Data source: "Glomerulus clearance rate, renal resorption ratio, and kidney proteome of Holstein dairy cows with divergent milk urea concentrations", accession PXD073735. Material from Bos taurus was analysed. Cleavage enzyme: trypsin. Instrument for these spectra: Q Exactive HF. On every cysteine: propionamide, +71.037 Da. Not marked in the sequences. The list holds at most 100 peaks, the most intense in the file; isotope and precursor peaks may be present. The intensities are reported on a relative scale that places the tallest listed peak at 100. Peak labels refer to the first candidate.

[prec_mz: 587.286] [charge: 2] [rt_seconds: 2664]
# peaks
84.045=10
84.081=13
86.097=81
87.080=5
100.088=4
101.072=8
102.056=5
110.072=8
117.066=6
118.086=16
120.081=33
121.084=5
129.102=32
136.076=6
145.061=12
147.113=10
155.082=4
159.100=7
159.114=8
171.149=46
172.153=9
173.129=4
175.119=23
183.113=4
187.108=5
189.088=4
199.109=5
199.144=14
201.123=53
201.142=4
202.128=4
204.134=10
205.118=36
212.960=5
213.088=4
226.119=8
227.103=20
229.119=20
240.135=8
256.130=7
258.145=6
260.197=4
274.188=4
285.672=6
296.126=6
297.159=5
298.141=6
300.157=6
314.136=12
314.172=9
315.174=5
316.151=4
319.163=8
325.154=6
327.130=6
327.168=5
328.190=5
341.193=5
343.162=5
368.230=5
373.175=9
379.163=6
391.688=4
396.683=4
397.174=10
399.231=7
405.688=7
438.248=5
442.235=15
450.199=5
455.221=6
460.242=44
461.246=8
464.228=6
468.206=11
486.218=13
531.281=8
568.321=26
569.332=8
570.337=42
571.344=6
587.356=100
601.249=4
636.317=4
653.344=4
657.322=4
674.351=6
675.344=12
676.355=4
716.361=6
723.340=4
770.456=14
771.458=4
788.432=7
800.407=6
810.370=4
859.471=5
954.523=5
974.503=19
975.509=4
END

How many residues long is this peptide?
Number of residues: 12.

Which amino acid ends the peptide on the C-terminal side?
Valine, i.e. V.

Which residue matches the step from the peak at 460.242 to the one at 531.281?
Gap of 71.039 observed, consistent with residue mass 71.037 for alanine (A).

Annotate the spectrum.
[(118.086, "y(1) +V"), (205.118, "y(2) +S"), (460.242, "y(5) +PGT"), (531.281, "y(6) +A"), (229.119, "b(2) +DI"), (455.221, "b(4) +PE"), (187.108, "y(2)-H2O"), (442.235, "y(5)-H2O"), (201.123, "a(2)"), (226.119, "int. APG"), (256.130, "int. PGT"), (296.126, "int. PES-H2O"), (314.136, "int. PES"), (327.168, "int. TAPG"), (343.162, "int. PGTS"), (486.218, "int. PESTA"), (84.045, "immonium E-H2O"), (86.097, "immonium L/I"), (102.056, "immonium E"), (202.128, "a(2) isotope"), (461.246, "y(5) isotope")]

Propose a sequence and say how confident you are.
1. DIPESTAPGTSV, confident, 99%